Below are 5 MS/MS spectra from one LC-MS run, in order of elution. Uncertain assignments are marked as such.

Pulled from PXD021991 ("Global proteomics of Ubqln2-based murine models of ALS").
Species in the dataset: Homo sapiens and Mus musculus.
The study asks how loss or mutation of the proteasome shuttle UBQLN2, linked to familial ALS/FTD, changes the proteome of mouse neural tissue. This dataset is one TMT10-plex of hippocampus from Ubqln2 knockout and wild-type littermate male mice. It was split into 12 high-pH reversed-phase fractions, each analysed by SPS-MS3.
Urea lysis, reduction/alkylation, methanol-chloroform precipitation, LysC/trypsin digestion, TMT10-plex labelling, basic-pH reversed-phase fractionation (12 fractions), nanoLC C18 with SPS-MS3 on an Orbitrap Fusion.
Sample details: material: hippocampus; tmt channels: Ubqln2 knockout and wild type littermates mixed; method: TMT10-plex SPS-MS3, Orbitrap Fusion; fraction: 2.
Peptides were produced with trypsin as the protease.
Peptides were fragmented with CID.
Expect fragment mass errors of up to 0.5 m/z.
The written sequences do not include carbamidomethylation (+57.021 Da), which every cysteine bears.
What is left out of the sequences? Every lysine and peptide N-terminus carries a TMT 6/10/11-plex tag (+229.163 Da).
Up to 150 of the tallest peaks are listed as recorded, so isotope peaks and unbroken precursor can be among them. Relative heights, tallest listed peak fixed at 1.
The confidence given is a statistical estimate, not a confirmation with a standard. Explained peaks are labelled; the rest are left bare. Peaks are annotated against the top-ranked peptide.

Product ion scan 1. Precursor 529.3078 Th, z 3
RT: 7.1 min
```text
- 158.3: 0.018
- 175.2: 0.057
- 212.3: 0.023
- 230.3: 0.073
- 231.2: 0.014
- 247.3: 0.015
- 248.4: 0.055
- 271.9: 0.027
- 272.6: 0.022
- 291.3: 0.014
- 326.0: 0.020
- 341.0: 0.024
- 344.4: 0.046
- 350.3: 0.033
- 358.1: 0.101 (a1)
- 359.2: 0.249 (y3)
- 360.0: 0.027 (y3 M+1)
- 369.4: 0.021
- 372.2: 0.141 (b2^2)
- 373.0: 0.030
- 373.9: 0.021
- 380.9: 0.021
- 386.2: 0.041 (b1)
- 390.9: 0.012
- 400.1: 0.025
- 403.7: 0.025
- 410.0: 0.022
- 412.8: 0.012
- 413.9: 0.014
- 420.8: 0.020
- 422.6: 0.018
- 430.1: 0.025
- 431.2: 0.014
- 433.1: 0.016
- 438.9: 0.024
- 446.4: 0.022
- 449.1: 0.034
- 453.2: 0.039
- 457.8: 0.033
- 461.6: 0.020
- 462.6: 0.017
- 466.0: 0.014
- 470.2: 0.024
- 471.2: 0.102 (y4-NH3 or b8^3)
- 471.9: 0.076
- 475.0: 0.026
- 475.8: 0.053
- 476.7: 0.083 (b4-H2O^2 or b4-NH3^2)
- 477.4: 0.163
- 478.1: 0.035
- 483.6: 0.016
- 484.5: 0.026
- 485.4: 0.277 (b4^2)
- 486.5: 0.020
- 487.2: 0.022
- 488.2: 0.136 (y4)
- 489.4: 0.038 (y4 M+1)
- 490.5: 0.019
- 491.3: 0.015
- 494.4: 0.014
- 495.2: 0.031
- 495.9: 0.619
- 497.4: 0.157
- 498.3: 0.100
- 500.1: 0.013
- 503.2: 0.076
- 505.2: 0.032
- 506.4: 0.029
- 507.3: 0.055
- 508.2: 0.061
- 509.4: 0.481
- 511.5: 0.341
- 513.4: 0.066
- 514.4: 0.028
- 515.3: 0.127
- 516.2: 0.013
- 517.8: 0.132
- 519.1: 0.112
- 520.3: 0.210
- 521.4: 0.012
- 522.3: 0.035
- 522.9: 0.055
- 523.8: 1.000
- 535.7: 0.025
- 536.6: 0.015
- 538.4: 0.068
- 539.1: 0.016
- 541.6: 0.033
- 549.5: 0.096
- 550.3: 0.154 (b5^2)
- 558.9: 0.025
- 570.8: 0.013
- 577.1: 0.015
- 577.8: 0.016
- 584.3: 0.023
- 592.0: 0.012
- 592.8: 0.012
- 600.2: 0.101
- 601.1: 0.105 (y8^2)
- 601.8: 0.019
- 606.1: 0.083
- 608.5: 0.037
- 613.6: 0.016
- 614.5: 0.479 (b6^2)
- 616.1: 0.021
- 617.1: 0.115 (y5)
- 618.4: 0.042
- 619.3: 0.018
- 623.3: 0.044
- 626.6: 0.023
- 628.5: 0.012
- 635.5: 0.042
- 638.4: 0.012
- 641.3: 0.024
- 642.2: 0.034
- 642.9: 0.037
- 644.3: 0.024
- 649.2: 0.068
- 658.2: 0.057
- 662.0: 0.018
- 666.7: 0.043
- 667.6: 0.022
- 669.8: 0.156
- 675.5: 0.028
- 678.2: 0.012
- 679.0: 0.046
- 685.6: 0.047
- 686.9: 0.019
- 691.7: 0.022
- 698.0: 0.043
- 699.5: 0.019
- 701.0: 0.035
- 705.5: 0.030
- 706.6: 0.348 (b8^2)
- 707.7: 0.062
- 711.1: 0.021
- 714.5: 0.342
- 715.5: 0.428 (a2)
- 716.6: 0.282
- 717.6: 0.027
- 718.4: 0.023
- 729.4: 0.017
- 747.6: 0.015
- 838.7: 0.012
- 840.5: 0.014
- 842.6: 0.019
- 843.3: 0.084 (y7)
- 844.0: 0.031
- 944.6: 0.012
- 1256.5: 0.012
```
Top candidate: RKPEEESPR
Chance of being right: 85%
Other possibilities: anything else 15%
PTMs: only the fixed ones | Intensity explained: 27% | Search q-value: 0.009 | Neutral mass: 1584.902 Da

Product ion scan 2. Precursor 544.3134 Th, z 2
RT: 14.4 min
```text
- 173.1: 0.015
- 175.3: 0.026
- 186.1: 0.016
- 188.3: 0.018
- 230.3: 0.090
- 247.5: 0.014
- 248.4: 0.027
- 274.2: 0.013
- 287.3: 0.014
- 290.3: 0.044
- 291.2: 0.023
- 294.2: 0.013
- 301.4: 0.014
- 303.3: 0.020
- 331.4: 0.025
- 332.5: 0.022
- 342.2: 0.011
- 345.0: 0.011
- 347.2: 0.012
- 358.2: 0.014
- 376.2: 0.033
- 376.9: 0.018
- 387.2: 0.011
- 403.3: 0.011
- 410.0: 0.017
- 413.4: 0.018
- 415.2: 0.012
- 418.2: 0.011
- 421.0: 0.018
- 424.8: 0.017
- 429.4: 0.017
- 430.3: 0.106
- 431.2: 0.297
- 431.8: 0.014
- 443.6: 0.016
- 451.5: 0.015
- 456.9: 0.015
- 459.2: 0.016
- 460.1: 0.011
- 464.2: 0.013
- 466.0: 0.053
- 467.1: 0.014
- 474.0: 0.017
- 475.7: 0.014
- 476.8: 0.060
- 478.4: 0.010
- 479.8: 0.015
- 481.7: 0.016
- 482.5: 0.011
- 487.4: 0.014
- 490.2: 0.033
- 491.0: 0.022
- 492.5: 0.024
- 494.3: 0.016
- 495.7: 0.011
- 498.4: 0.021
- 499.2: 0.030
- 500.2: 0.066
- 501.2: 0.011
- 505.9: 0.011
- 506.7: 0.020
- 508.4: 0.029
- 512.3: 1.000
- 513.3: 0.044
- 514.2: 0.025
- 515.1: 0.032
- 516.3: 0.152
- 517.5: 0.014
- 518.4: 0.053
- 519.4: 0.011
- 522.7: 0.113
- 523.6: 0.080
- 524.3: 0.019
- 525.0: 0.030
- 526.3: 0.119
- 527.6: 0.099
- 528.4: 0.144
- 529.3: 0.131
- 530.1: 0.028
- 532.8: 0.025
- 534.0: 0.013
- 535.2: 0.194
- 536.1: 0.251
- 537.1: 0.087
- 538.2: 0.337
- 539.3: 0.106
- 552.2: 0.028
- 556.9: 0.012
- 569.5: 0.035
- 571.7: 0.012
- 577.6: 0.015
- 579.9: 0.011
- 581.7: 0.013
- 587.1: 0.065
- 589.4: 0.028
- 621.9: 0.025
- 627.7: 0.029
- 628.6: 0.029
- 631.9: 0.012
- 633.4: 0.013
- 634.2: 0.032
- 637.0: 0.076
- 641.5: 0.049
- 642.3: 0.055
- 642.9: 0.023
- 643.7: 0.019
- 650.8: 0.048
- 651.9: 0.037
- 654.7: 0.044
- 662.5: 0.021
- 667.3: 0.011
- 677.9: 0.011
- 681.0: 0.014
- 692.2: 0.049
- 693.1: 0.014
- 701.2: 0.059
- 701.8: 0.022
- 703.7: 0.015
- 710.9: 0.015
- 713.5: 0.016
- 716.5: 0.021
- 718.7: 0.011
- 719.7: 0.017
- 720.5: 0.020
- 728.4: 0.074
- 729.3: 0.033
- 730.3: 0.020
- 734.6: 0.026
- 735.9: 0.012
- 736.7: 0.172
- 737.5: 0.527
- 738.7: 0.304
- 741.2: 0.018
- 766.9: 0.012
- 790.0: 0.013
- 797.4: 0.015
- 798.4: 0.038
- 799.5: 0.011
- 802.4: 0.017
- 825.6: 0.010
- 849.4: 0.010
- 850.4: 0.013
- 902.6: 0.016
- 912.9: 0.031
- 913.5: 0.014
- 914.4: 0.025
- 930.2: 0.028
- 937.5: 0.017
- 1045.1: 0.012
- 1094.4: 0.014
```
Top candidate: unknown
Neutral mass: 1086.612 Da

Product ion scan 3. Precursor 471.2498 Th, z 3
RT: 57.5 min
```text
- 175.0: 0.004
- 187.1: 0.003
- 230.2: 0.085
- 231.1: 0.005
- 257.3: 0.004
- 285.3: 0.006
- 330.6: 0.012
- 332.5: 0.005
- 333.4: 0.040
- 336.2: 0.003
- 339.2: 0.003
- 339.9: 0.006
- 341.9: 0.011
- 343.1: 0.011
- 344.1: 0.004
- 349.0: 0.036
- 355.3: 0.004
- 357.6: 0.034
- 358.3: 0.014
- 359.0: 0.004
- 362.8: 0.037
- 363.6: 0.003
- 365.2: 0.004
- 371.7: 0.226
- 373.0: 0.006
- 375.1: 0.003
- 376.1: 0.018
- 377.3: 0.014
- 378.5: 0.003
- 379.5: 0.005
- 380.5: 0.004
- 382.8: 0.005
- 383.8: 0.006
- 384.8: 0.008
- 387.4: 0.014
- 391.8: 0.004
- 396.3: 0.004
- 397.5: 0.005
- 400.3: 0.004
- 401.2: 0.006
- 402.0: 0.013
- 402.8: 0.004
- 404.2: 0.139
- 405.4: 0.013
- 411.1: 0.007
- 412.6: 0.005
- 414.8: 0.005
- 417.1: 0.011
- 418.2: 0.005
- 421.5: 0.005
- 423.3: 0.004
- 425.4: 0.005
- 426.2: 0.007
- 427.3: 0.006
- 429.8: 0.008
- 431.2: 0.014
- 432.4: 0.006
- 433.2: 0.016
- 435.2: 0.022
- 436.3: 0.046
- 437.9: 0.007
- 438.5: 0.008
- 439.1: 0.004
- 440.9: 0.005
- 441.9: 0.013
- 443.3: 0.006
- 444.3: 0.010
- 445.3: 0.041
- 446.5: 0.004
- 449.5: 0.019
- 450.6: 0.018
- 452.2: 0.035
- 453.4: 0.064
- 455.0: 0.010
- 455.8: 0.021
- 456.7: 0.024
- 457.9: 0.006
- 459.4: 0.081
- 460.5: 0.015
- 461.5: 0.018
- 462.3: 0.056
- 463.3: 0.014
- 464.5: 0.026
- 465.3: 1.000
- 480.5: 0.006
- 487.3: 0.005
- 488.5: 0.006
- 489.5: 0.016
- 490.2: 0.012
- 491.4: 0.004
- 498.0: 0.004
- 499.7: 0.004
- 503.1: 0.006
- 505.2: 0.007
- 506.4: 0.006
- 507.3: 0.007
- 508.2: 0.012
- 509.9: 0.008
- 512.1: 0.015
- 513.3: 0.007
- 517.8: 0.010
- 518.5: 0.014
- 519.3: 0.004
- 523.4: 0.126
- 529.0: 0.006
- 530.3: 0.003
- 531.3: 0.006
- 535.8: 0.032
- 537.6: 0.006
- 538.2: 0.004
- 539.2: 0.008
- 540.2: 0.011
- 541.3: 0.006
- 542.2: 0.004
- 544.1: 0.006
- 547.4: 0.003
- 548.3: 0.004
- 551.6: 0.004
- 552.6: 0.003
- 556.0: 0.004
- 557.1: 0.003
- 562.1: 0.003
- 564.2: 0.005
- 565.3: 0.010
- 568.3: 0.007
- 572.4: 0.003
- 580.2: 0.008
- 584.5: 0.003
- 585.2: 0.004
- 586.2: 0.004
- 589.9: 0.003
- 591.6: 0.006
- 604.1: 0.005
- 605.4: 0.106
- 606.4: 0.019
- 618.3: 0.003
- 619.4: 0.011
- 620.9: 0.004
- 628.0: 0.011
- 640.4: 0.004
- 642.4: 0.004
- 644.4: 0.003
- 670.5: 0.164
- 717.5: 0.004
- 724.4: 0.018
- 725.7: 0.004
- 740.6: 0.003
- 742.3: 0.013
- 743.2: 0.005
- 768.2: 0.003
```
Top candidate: no peptide assigned
Neutral mass: 1410.728 Da

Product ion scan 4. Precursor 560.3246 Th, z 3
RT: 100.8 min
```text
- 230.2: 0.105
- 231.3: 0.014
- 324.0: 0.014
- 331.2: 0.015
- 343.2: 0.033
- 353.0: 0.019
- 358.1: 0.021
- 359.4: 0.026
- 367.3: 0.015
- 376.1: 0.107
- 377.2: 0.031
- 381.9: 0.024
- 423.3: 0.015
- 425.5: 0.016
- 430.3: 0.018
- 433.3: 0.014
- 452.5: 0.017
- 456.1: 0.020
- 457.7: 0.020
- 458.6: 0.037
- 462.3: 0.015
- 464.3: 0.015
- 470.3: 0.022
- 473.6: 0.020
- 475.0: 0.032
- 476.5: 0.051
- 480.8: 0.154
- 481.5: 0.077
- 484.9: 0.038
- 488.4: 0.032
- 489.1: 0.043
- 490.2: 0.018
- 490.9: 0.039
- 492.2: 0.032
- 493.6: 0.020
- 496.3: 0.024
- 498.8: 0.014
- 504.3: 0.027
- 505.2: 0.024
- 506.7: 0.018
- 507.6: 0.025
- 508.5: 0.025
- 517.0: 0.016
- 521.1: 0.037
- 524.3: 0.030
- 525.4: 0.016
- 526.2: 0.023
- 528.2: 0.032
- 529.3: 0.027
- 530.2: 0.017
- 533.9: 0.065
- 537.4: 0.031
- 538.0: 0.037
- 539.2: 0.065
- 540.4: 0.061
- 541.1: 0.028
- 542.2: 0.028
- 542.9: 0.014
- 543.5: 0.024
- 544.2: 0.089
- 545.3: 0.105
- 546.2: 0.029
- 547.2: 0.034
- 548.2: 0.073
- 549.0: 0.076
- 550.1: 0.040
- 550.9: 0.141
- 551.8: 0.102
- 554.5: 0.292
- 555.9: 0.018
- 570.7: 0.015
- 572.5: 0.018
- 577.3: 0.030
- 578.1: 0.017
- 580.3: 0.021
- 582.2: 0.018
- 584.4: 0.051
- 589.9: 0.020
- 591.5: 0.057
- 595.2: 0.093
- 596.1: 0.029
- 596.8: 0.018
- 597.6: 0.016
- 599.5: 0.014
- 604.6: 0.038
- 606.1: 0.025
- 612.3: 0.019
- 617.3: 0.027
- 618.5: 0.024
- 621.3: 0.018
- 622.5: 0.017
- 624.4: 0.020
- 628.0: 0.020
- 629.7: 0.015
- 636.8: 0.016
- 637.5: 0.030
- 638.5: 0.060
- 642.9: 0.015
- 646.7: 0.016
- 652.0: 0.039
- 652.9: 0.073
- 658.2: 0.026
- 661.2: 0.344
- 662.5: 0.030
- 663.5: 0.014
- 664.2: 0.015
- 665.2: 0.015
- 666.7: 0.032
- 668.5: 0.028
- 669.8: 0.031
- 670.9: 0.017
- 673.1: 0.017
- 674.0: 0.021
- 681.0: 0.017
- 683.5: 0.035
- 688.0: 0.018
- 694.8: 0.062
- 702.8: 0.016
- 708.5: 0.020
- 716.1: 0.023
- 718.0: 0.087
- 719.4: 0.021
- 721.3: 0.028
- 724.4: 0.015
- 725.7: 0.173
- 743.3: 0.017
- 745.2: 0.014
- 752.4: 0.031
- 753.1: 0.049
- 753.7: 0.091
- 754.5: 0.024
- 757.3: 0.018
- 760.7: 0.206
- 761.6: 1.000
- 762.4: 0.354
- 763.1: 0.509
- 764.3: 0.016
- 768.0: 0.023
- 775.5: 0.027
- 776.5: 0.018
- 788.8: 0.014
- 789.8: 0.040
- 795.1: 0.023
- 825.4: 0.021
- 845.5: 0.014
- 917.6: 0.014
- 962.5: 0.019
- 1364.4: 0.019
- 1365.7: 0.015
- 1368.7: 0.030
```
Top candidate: unassigned
Neutral mass: 1677.952 Da

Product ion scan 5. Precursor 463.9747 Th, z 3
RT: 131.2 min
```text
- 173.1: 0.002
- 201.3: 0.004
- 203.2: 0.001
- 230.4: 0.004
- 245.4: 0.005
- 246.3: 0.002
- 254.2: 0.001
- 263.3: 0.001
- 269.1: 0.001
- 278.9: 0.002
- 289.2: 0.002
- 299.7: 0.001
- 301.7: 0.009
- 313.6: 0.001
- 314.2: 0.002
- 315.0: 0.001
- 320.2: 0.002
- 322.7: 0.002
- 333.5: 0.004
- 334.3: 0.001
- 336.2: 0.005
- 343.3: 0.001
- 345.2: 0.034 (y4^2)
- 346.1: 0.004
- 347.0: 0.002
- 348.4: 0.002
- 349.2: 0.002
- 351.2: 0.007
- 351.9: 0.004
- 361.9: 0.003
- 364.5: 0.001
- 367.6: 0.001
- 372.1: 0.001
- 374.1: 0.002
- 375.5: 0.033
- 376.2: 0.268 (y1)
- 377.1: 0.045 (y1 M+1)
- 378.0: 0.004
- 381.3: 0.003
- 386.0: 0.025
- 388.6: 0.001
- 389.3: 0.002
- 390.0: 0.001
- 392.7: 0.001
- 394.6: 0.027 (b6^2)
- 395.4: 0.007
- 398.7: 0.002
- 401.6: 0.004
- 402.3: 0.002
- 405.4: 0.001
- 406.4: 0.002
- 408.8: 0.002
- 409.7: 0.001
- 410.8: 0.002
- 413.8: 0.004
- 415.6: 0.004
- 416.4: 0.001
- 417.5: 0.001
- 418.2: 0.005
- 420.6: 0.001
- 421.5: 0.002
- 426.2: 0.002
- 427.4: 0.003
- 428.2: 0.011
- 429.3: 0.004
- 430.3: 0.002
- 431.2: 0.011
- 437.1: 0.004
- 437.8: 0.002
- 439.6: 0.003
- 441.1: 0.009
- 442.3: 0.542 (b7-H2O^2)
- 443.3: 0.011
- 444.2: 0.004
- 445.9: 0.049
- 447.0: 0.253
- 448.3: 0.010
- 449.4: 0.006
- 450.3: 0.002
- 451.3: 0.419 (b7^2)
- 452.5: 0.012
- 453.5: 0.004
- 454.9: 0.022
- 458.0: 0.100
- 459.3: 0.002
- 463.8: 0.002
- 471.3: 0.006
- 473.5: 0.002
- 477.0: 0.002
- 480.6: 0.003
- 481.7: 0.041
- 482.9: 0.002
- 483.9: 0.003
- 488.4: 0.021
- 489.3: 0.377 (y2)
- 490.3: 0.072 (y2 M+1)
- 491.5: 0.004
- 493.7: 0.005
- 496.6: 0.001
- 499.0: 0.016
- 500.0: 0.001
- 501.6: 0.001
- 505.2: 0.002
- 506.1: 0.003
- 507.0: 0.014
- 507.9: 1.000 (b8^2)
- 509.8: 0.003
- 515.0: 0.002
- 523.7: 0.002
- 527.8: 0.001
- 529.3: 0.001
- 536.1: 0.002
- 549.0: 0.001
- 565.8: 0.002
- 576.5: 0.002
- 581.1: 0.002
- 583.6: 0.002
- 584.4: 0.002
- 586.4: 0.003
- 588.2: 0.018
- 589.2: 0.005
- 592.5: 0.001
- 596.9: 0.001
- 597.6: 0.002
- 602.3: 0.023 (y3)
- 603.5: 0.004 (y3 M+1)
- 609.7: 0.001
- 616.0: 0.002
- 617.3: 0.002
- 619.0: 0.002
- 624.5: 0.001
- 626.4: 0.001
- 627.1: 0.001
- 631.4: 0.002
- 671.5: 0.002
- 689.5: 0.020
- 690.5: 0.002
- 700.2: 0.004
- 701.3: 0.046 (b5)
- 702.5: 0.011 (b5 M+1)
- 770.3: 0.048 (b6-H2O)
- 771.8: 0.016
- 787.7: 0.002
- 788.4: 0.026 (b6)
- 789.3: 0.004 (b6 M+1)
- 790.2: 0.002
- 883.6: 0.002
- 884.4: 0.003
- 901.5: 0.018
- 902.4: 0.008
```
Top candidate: ASSLISLLK
Chance of being right: 90%
PTMs: only the fixed ones | Intensity explained: 75% | Neutral mass: 1388.902 Da